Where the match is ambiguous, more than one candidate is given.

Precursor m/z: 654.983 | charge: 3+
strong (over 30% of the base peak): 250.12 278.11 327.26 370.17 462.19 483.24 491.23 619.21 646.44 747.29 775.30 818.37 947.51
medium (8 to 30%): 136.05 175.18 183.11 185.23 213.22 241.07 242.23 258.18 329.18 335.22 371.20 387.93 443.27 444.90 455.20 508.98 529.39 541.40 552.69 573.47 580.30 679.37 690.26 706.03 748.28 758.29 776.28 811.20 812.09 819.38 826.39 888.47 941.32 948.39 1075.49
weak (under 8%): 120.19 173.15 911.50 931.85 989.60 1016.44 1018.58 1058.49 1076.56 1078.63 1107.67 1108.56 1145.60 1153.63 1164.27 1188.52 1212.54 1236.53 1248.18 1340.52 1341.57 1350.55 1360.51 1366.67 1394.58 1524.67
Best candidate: (+26.02)-TQNIYELQEAGAQGVC(+57.02)R
Estimated probability: 0.80
Interpreted peaks:
mz,ion
175.18,y1
335.22,y2
491.23,y4
619.21,y5
690.26,y6
747.29,y7
818.37,y8
947.51,y9
1075.49,y10
1188.52,y11
370.17,b3
483.24,b4
242.23,b4++
646.44,b5
775.30,b6
888.47,b7
444.90,b7++
1016.44,b8
508.98,b8++
1145.60,b9
573.47,b9++
1058.49,y10-NH3
529.39,y10-H2O++
758.29,b6-NH3
455.20,a4
136.05,imm Y
748.28,y7 isotope
776.28,b6 isotope
819.38,y8 isotope
948.39,y9 isotope
1076.56,y10 isotope

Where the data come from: Sampled organism(s): Danio rerio. Embryos dissociated with collagenase I; exosomes isolated from supernatant by ultracentrifugation; GFP-trap enrichment; nanoLC C18 100 min gradient on Orbitrap Fusion, HCD with ion trap MS2. Recorded for this sample: material: extracellular vesicles. Protein digestion was performed with trypsin. Fragmentation was carried out by HCD, with LTQ Orbitrap as the instrument. Fragment tolerance: 0.5 m/z.